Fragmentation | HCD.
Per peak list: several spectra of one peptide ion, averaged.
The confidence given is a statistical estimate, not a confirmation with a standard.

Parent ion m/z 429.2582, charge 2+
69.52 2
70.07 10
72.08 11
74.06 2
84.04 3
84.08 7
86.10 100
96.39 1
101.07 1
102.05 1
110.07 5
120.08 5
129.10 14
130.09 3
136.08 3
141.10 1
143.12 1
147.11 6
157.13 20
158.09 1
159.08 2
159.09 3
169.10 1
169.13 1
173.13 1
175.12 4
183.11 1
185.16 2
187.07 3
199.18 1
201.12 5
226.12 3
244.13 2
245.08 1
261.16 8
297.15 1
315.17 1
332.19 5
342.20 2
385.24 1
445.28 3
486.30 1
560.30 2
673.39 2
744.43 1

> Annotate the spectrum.
y1 (147.11), y2 (261.16), y3 (332.19), y4 (445.28), y5 (560.30), y6 (673.39), y7 (744.43), y1-H2O (129.10), y1-NH3 (130.09), y2-NH3 (244.13), y3-NH3 (315.17), a2 (157.13), int LDI (342.20), immonium K-NH3 (84.08), immonium L/I (86.10)

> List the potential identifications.
LALDIANK (0.99)

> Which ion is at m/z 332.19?
Peak m/z 332.19 -> y3: the last 3 residues (ANK), charge 1+.